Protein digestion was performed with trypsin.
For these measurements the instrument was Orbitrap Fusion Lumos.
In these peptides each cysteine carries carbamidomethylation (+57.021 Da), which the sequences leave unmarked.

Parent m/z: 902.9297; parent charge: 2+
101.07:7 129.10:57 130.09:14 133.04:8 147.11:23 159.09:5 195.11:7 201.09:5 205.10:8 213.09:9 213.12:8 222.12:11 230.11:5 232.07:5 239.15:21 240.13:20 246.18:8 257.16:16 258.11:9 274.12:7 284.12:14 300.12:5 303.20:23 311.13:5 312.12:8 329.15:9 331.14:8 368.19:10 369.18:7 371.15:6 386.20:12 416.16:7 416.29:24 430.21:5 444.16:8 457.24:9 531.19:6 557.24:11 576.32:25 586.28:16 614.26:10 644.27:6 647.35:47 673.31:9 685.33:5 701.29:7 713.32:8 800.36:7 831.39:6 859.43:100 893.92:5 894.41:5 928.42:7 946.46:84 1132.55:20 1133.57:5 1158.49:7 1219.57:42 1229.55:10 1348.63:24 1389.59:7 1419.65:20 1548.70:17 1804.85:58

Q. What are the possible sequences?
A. KQEAESWSPDACLGVK
Certainty: confident, 99%

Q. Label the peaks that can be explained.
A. 859.43 -> y8 | 946.46 -> y9 | 1804.85 -> parent | 129.10 -> y1-H2O | 647.35 -> y6 | 1219.57 -> y11 | 576.32 -> y5 | 416.29 -> y4 | 1348.63 -> y12 | 147.11 -> y1 | 303.20 -> y3 | 239.15 -> b2-H2O | 240.13 -> b2-NH3 | 1419.65 -> y13 | 1132.55 -> y10 | 1548.70 -> y14 | 257.16 -> b2 | 586.28 -> b5 | 130.09 -> y1-NH3 | 284.12 -> internal PDA | 386.20 -> b3 | 557.24 -> internal PDACL | 368.19 -> b3-H2O | 614.26 -> internal PDACLG | 1229.55 -> b11 | 673.31 -> b6 | 329.15 -> internal QEA | 213.09 -> internal PD | 258.11 -> internal QE | 457.24 -> b4 | 133.04 -> C(cam) immonium | 444.16 -> internal PDAC | 331.14 -> internal CLG | 246.18 -> y2 | 928.42 -> b8-H2O | 369.18 -> b3-NH3 | 1158.49 -> b10 | 1389.59 -> b12 | 274.12 -> internal SW | 101.07 -> Q immonium | 371.15 -> internal SPDA | 159.09 -> W immonium | 894.41 -> parent-NH3 2+ | 311.13 -> internal QEA-H2O | 300.12 -> internal SPD | 430.21 -> y8 2+ | 893.92 -> parent-H2O 2+ | 201.09 -> internal EA | 230.11 -> internal QE-CO | 232.07 -> internal AC

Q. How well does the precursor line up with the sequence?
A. The theoretical m/z is 902.9304, which gives an error of -0.7 ppm.

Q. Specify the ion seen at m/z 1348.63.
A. m/z 1348.63 is assigned as y12, that is, the last 12 residues (ESWSPDACLGVK), charge 1+.

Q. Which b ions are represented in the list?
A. b2, b3, b4, b5, b6, b10, b11 and b12.

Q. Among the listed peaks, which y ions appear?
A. y1, y2, y3, y4, y5, y6, y8, y9, y10, y11, y12, y13 and y14.